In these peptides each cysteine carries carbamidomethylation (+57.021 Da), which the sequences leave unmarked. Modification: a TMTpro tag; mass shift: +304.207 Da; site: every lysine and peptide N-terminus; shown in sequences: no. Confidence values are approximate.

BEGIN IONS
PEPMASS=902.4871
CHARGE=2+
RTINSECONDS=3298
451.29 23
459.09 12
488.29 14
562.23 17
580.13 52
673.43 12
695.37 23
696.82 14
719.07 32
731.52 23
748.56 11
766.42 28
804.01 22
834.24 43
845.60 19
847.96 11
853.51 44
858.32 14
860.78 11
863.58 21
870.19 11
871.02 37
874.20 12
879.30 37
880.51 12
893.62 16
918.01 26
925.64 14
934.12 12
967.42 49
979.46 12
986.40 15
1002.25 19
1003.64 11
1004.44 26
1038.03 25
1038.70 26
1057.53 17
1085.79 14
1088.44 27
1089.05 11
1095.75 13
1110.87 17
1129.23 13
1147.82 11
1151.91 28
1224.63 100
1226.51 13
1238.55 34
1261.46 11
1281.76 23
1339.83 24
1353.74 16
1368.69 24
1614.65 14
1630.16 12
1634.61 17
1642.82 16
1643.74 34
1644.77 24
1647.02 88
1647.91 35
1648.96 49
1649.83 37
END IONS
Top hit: CTSIITEDEK
Conf.: 0.99
Not ruled out: -
Modified residues: only the fixed ones
Calculated monoisotopic mass: 1802.9581 Da
Error: +0.9 ppm
Share of listed intensity explained: 27%
Bond coverage: 7 of 9
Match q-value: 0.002
Protein match: Acid ceramidase (Asah1, Q9WV54)
Specificity: one end was not made by the enzyme
Order taken from the database: S3-I4, T6-E7
Assigned peaks: y1+ 451.29 | y2+ 580.13 | y3+ 695.37 | y5+ 925.64 | y6+ 1038.70 | y8+ 1238.55 | y9+ 1339.83 | b4+ 766.42 | b5+ 879.30 | b8+ 1224.63 | b9+ 1353.74 | b4-H2O+ 748.56 | parent-H2O++ 893.62

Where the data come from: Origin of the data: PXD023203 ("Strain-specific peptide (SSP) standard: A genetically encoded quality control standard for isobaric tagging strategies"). This one is from Mus musculus. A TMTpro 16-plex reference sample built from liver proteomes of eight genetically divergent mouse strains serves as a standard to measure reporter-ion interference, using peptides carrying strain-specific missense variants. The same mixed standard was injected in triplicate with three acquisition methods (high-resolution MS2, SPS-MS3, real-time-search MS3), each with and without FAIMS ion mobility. Recorded for this sample: material: liver; mixed channels: liver from 8 mouse strains (129S1/SvImJ, A/J, C57BL/6J, CAST/EiJ, NOD/ShiLtJ, NZO/HlLtJ, PWK/PhJ, WSB/EiJ). The protein sample was treated with trypsin for digestion. Fragmentation: CID; instrument: Orbitrap Eclipse. Fragment masses are of low resolution, good to about 0.5 m/z.